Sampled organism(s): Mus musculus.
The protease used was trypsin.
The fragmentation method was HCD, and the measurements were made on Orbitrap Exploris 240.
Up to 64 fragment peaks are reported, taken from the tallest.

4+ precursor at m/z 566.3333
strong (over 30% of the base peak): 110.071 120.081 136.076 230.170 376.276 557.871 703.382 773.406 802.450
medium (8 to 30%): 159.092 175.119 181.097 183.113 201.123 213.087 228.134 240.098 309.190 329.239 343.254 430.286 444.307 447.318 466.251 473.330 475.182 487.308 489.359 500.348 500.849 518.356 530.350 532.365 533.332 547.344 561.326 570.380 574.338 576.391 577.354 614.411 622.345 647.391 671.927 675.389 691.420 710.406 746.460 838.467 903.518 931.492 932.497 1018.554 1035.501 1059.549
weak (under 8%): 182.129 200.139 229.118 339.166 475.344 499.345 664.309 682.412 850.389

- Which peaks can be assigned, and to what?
  376.28: y1; 473.33: y2; 530.35: y3; 444.31: y4++; 500.85: y5++; 557.87: y6++; 614.41: y7++; 671.93: y8++; 343.25: b1; 430.29: b2; 561.33: b3; 773.41: b5; 1035.50: b7; 533.33: a3; 475.18: internal PDFD; 120.08: F immonium; 230.17: tag ion

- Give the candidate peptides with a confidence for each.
  (+229.16)-ISMPDFDLNLK(+229.16)GPK(+229.16) [confident]

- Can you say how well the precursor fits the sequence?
  The calculated value is m/z 566.3338, and the resulting error is -0.9 ppm.

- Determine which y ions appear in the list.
  y1, y2, y3, y4, y5, y6, y7 and y8.

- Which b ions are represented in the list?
  b1, b2, b3, b5 and b7.